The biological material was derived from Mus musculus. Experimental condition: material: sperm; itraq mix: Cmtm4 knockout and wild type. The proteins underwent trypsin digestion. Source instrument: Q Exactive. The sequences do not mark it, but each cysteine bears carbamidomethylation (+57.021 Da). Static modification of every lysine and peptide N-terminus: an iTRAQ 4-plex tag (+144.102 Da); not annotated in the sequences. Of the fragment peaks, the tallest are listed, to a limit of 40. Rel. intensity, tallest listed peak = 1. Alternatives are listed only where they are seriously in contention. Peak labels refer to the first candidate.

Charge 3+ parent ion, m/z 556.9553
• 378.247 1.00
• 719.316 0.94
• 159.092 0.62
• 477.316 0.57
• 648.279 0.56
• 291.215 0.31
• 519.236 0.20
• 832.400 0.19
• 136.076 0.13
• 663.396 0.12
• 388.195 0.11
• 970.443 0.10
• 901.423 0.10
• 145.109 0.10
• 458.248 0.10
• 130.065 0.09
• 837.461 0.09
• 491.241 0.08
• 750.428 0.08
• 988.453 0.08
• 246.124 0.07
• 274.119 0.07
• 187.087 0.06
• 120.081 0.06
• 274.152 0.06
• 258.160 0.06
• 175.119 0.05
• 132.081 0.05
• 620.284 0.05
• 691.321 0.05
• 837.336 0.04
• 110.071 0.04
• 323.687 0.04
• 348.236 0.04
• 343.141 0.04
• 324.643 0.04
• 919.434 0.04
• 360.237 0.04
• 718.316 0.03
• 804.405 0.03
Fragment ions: y1 +K (291.215), y2 +S (378.247), y3 +V (477.316), y4 +W (663.396), y5 +S (750.428), y6 +S (837.461), b1 +E (274.152), b2 +N (388.195), b3 +M (519.236), b4 +E (648.279), b5 +A (719.316), b6 +I (832.400), b7 +S (919.434), y2-H2O (360.237), y4-NH3++ (323.687), b7-H2O (901.423), b8-H2O (988.453), a3 (491.241), a4 (620.284), a5 (691.321), a6 (804.405), int(SW-CO) (246.124), int(SW) (274.119), Imm-W (159.092), cleaved tag (145.109)
Assignment: ENMEAISSWVSK - 0.99
Calculated mass: 1667.8432 Da; Precursor error: +0.5 ppm; Intensity explained: 86%; Cleavages seen: 11 of 11; Protein match: Predicted gene 7073 (Gm7073, E9QAS1); Residues: 31-42; Species: Mus musculus; Residues the ladder does not order: none